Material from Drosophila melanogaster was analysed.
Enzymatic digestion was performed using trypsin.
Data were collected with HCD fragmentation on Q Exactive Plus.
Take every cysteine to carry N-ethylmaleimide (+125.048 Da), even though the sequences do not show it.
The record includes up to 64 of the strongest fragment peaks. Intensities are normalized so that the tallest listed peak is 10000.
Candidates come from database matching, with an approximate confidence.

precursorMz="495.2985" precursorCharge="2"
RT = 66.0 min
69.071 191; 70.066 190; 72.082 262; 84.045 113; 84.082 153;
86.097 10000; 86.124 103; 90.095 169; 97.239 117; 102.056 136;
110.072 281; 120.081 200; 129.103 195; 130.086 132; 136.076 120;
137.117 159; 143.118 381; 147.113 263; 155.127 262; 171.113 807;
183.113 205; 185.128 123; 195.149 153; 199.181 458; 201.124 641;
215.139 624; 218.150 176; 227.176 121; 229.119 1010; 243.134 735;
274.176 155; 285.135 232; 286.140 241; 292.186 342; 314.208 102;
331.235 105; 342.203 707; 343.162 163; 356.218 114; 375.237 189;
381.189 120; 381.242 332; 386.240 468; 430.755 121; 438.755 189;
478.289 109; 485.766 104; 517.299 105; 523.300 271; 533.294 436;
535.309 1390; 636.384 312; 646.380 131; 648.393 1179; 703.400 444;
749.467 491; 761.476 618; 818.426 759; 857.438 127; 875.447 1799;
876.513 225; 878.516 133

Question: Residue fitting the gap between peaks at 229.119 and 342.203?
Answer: The separation is 113.084, consistent with leucine or isoleucine (L/I) at residue mass 113.084.

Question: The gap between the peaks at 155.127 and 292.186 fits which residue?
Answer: A difference of 137.059 is observed; it matches histidine (H), residue mass 137.059.

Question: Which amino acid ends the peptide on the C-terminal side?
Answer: Residue: lysine (K).

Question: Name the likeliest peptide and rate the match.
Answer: {"LDILGSVHK(+8.01)": 0.99}

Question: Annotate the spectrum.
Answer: 72.082 imm. V, 86.097 imm. L/I, 110.072 imm. H, 137.117 y1-H2O, 143.118 internal LG-CO, 155.127 y1, 171.113 internal LG, 199.181 internal IL-CO, 201.124 a2, 227.176 internal IL, 229.119 b2, 274.176 y2-H2O, 292.186 y2, 314.208 a3, 342.203 b3, 381.189 internal GSVH, 381.242 y7^2, 438.755 y8^2, 478.289 y4, 517.299 y5-H2O, 535.309 y5, 648.393 y6, 761.476 y7

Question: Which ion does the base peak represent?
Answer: Peak at m/z 86.097, assigned imm. L/I: the immonium ion of leucine or isoleucine.

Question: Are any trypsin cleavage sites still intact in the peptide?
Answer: None were missed.

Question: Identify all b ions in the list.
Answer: b2 and b3.